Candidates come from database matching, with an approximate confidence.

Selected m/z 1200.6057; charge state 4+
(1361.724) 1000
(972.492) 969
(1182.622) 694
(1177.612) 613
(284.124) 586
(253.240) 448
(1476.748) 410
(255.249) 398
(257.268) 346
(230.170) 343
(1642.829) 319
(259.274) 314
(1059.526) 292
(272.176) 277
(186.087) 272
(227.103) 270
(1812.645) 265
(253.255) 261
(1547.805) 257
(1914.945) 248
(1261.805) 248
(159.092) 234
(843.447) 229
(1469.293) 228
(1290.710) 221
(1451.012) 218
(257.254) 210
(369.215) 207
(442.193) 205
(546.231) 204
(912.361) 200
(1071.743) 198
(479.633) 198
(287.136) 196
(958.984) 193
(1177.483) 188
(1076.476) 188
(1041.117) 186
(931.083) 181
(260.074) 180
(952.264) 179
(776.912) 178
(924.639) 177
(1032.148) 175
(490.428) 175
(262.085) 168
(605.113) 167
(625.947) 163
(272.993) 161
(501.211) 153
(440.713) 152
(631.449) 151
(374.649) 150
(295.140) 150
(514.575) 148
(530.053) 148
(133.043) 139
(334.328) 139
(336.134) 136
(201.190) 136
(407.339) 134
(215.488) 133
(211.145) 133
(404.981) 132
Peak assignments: 1177.612 y7+, 1290.710 y8+, 1361.724 y9+, 1476.748 y10+, 1547.805 y11+, 843.447 b7+, 972.492 b8+, 1182.622 b10+, 1914.945 y14-H2O+, 284.124 int(PEG), 287.136 int(TGQ), 442.193 int(PSQE), 133.043 imm C(cam), 159.092 imm W, 230.170 cleaved tag
Rank 1: GNAGK[+229.1629]GEEPLPEGLFWLLC[+57.0215]TGQVPSQEQADAISEEWNK[+229.1629]R [tentative, 60%]

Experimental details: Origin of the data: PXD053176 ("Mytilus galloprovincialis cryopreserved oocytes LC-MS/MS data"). Derived from Mytilus galloprovincialis. The sample: material: oocytes; multiplexed conditions: seawater control, DMSO 1.5 M, ethylene glycol 1.5 M, each cryoprotectant with flash freezing or monitored slow freezing; fraction: 5. The protein sample was treated with trypsin for digestion. Data were collected on LTQ Orbitrap Elite.